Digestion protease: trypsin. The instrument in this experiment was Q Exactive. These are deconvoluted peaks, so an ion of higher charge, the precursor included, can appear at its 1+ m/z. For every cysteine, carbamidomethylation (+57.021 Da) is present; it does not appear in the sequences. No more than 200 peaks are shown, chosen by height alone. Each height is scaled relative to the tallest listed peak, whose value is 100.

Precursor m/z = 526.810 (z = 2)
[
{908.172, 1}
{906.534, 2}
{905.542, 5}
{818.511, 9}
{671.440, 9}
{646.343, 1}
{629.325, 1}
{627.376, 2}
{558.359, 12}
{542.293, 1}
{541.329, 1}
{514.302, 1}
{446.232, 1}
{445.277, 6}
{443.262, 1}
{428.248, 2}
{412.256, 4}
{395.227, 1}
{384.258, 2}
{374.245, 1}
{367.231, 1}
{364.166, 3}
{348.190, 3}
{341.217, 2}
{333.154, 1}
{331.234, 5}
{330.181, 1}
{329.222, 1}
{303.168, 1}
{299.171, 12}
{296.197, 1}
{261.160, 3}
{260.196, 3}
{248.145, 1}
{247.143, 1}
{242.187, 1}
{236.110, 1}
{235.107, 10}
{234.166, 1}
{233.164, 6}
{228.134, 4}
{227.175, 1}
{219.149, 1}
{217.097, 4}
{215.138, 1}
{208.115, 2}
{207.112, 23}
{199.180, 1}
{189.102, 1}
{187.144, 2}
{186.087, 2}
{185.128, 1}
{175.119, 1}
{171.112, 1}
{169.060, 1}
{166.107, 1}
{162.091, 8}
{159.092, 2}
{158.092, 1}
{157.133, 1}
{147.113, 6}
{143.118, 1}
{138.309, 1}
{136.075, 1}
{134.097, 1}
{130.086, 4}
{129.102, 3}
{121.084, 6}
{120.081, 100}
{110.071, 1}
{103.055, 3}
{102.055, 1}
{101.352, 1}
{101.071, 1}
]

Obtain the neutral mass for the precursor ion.
First m/z − 1.00728, then × 2: 1051.605 Da.

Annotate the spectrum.
y1 +K = 147.113; y2 +L = 260.196; y3 +A = 331.234; y4 +N = 445.277; y5 +L = 558.359; y6 +L = 671.440; y7 +F = 818.511; y8 +S = 905.542; b2 +FS = 235.107; y1-H2O = 129.102; y1-NH3 = 130.086; y2-H2O = 242.187; y4-NH3 = 428.248; y5-NH3 = 541.329; b2-H2O = 217.097; b3-H2O = 364.166; a2 = 207.112; internal AL-CO = 157.133; internal NA-CO = 158.092; internal AL = 185.128; internal NA = 186.087; internal LL-CO = 199.180; internal LL = 227.175; internal LN = 228.134; internal FL-CO = 233.164; internal FL = 261.160; internal LNA = 299.171; internal SFL-H2O = 330.181; internal LLN = 341.217; internal SFL = 348.190; internal FLL = 374.245; internal LLNA = 412.256; imm(F) = 120.081; imm(F) 13C = 121.084; a2 13C = 208.115; internal FL-CO 13C = 234.166; b2 13C = 236.110

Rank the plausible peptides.
FSFLLNALK
Estimated probability: 0.99

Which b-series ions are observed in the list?
b2.

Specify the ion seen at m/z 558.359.
m/z 558.359 = y5; the last 5 residues (LNALK), charge 1+.

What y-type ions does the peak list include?
y1, y2, y3, y4, y5, y6, y7 and y8.

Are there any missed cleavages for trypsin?
The peptide contains none.